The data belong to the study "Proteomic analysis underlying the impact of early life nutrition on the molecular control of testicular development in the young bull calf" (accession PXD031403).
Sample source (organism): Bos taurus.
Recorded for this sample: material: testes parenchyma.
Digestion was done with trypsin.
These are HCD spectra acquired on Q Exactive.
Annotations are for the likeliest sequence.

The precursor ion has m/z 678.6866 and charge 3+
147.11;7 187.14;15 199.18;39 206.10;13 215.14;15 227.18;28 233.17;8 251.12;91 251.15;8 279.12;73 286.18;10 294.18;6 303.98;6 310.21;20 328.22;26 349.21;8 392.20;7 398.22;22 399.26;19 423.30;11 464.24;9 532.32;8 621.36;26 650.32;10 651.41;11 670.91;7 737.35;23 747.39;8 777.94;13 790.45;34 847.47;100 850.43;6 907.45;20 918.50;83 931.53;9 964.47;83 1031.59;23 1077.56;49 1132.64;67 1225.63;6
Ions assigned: 847.47: b8; 918.50: b9; 790.45: b7; 1031.59: b10; 233.17: a2; 147.11: y1
Possible peptides:
- IFETSVLGALAADWPQSTK (fairly confident)
Chemical formula: C93H144N22O29; Calculated mass: 2033.0470 Da; Cleavages seen: 5 of 18; Observed mass: 2033.038 Da